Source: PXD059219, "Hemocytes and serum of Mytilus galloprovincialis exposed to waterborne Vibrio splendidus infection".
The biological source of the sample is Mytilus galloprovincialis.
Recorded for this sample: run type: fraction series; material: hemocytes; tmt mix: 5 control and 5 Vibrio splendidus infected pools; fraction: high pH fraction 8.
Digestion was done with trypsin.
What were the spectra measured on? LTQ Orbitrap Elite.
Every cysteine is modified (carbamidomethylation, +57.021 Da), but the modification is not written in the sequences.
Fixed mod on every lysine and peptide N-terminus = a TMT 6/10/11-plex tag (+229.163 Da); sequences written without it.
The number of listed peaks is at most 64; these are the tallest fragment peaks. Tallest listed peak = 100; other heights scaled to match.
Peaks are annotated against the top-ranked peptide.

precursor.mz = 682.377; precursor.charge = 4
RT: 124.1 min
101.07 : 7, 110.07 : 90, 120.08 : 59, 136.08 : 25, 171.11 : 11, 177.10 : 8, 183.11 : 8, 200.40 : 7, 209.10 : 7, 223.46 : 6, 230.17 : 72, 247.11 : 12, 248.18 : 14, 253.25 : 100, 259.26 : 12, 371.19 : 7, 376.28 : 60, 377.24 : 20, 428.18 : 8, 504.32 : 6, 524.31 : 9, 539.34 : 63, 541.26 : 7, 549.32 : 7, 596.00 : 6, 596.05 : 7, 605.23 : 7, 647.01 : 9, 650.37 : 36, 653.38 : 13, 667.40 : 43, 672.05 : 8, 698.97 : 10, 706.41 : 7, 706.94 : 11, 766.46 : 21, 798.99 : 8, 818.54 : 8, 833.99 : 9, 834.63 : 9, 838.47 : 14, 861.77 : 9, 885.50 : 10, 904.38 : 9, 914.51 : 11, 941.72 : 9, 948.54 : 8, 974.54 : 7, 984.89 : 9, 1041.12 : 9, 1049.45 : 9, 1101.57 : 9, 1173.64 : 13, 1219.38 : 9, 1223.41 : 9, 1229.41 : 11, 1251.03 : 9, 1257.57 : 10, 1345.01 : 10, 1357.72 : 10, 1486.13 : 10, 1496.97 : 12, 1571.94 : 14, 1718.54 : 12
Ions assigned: 376.28: y1, 539.34: y2, 667.40: y3, 766.46: y4, 377.24: b1, 524.31: b2, 838.47: b5, 653.38: b9²⁺, 650.37: y3-NH3, 706.41: b4-H2O, 209.10: internal HA, 101.07: Imm-Q, 110.07: Imm-H, 120.08: Imm-F, 136.08: Imm-Y, 230.17: whole tag
Suggested sequence: FFLSNTRPLHAGFNEVQYK (90%)
Cleavages seen: 8 of 18; Species: Mytilus galloprovincialis; Observed mass: 2725.479 Da